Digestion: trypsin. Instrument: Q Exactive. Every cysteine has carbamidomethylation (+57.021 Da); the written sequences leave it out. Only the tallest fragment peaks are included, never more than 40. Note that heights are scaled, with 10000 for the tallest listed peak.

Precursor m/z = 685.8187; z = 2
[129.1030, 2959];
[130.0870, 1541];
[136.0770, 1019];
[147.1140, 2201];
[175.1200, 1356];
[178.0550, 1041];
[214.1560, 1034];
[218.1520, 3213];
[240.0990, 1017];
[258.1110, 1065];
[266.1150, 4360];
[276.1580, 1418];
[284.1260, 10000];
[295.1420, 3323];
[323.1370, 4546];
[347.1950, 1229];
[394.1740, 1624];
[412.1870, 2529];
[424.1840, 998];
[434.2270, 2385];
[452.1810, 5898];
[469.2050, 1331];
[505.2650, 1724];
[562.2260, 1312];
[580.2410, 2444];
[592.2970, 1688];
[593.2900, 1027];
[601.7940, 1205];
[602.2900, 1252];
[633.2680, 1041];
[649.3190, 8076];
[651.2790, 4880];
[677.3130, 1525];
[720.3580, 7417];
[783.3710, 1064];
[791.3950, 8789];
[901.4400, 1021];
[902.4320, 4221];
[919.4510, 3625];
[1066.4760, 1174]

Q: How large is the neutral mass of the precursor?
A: Taking the proton mass 1.00728 off the m/z and then multiplying by 2 gives 1369.623 Da.

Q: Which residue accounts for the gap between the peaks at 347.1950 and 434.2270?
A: That is a gap of 87.0320, so it matches serine (S) (residue mass 87.0320).

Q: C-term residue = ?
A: Lysine (K)

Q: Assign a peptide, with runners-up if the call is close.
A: (-17.03)-QGPGEQAAGSASEAK [0.99]

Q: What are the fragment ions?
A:
129.1030,y1-H2O+
130.0870,y1-NH3+
147.1140,y1+
218.1520,y2+
240.0990,internal-EQ-H2O
258.1110,internal-EQ
266.1150,b3+
284.1260,internal-PGE
295.1420,a4+
323.1370,b4+
347.1950,y3+
412.1870,internal-PGEQ
424.1840,a5+
434.2270,y4+
452.1810,b5+
505.2650,y5+
562.2260,b6-H2O+
580.2410,b6+
592.2970,y6+
601.7940,y13++
602.2900,y13++ iso1
633.2680,b7-H2O+
649.3190,y7+
651.2790,b7+
720.3580,y8+
791.3950,y9+
901.4400,y10-H2O+
902.4320,y10-NH3+
919.4510,y10+